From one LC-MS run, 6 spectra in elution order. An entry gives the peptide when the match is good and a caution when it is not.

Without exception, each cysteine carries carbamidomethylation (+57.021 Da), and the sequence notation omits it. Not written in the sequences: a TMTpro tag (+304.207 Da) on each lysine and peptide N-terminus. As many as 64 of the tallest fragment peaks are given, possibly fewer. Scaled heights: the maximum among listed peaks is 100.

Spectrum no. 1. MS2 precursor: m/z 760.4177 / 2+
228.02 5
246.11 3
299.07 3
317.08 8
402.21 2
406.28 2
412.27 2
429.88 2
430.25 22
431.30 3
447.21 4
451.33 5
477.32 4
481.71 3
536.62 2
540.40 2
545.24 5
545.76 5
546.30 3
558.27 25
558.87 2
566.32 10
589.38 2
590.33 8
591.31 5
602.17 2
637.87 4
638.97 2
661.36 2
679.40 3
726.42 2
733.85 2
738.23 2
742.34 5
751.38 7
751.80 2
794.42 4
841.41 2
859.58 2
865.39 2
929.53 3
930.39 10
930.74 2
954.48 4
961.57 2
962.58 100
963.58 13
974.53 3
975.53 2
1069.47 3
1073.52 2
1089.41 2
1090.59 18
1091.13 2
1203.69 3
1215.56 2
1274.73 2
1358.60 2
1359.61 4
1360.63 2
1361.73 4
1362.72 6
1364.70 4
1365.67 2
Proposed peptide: TALPGDDDALAR with an M+1 precursor
Certainty: low, 55%
Ions assigned: {"y2": 246.11, "b1": 406.28, "y4-H2O": 412.27, "y4": 430.25, "y4 isotope": 431.30, "b2": 477.32, "y5": 545.24, "b3": 590.33, "b5-H2O": 726.42, "b6-H2O": 841.41, "y9": 929.53, "b7": 974.53, "b8": 1089.41}

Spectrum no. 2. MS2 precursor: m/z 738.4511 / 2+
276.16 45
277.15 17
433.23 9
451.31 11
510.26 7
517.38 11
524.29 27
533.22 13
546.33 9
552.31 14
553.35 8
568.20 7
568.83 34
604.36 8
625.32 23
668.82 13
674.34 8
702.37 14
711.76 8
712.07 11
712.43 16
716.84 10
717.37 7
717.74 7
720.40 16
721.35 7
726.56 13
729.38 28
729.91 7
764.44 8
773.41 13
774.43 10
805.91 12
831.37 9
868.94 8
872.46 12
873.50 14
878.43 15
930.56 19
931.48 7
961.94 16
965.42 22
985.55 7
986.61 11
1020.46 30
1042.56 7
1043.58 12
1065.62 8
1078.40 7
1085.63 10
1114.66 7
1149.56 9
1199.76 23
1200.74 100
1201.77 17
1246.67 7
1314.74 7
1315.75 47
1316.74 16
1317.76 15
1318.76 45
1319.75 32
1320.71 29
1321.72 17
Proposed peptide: GAIGAVVLVDTR with an M+1 precursor
Certainty: moderate, 65%
Alternative assignments: GALGAVVLVDTR with an M+1 precursor, very low, 10%
Ions assigned (top candidate): {"y2": 276.16, "b2": 433.23, "b3": 546.33, "b5": 674.34, "y6": 702.37, "b6": 773.41, "y8 or b7": 872.46, "b8": 985.55, "y10": 1042.56, "b10": 1199.76}

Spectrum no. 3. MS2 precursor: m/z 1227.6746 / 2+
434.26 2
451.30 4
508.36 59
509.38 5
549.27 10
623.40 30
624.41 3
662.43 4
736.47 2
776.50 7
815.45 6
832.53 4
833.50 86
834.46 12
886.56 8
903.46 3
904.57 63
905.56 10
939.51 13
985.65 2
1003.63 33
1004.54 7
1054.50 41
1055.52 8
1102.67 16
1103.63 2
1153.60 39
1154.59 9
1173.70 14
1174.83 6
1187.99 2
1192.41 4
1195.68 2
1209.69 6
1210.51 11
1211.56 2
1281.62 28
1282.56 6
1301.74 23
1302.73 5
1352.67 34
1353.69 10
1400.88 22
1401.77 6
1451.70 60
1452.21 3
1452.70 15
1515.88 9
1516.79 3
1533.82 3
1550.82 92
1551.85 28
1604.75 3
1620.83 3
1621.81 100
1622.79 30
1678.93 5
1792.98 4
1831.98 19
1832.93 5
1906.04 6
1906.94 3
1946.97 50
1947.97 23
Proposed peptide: EDINYDVGAAVVAPLN[+0.9840]GK
Certainty: very high, 99%
PTMs: deamidation on N16
Elemental formula: C97[13C]14H178N22[15N]4O35
Calculated monoisotopic mass: 2453.3299 Da
Intensity explained: 96%
Ions assigned: {"y1": 451.30, "y2": 508.36, "y2 isotope": 509.38, "b2": 549.27, "y3": 623.40, "y3 isotope": 624.41, "b3": 662.43, "y4": 736.47, "b4": 776.50, "y5-H2O": 815.45, "y5": 833.50, "y5 isotope": 834.46, "y6-H2O": 886.56, "y6": 904.57, "y6 isotope": 905.56, "b5": 939.51, "y7-H2O": 985.65, "y7": 1003.63, "y7 isotope": 1004.54, "b6": 1054.50, "b6 isotope": 1055.52, "y8": 1102.67, "y8 isotope": 1103.63, "b7": 1153.60, "b7 isotope": 1154.59, "y9": 1173.70, "y9 isotope": 1174.83, "b8": 1210.51, "b8 isotope": 1211.56, "b9": 1281.62, "b9 isotope": 1282.56, "y11": 1301.74, "y11 isotope": 1302.73, "b10": 1352.67, "b10 isotope": 1353.69, "y12": 1400.88, "y12 isotope": 1401.77, "b11": 1451.70, "y13": 1515.88, "y13 isotope": 1516.79, "b12-NH3": 1533.82, "b12": 1550.82, "b12 isotope": 1551.85, "b13-NH3": 1604.75, "b13": 1621.81, "b13 isotope": 1622.79, "y14": 1678.93, "y15": 1792.98, "b15": 1831.98, "b15 isotope": 1832.93, "y16": 1906.04, "y16 isotope": 1906.94, "b16": 1946.97, "b16 isotope": 1947.97}

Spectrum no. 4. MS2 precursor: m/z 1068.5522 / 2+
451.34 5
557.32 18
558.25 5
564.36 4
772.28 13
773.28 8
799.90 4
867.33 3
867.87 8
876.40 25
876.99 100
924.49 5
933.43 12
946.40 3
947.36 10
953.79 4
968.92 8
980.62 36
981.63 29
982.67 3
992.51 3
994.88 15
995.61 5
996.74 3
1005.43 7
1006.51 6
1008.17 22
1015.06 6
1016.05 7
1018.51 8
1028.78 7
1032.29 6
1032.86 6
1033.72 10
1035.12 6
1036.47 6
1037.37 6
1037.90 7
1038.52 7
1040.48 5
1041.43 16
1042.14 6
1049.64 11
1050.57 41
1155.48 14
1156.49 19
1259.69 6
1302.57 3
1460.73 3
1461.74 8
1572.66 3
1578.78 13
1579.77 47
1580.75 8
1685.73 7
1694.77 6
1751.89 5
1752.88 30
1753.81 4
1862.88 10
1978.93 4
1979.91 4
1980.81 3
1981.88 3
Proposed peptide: no peptide assigned

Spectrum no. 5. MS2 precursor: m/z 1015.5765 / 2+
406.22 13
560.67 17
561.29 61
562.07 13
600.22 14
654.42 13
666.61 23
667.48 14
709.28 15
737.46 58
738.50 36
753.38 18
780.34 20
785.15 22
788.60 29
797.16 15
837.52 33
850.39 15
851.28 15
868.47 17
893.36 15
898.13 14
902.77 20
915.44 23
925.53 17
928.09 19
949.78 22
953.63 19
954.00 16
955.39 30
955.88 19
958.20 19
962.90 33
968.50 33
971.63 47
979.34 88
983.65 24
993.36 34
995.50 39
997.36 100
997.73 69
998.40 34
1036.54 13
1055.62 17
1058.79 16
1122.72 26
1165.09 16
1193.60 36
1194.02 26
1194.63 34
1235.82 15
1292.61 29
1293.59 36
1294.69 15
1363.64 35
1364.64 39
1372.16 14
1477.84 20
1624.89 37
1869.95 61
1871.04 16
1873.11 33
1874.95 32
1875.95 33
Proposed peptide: TFLAVAQTLSFTQAAR with an M+1 precursor
Certainty: moderate, 80%
Ions assigned: {"b1": 406.22, "b3": 666.61, "b4": 737.46, "b4 isotope": 738.50, "y7": 780.34, "y8": 893.36, "y10": 1122.72, "y11": 1193.60, "y12": 1292.61, "y13": 1363.64}

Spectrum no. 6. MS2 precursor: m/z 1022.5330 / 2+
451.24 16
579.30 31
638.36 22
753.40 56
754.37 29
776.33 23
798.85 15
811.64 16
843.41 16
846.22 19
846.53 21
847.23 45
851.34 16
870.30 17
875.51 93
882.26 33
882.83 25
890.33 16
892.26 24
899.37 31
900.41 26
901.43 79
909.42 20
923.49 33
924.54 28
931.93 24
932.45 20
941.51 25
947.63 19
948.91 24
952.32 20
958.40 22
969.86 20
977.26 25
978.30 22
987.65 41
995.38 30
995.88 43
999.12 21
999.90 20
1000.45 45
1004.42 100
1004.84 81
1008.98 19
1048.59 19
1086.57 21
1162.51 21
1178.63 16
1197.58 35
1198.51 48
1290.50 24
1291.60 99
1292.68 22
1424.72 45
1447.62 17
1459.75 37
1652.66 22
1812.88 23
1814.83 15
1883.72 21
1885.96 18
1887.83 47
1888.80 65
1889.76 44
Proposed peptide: SFVDELSDILSTAEGR with an M+1 precursor
Certainty: low, 45%
Ions assigned: {"b3": 638.36, "b4": 753.40, "b4 isotope": 754.37, "y8": 846.53, "b5": 882.26, "b6": 995.38, "y10": 1048.59, "b8": 1197.58, "y12": 1290.50}

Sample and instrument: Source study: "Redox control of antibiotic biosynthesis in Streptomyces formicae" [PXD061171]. The sample was prepared from Streptomyces formicae. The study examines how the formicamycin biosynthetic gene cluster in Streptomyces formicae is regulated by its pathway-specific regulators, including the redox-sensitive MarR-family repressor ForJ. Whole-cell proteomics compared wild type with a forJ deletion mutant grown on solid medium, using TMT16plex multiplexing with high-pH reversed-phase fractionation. Recorded for this sample: material: whole-cell biomass; medium: SFM agar; time: 5 days growth. The digest was prepared with trypsin. MS/MS on Orbitrap Eclipse, fragmentation by CID. Low-resolution MS/MS; allow 0.5 m/z on fragment masses.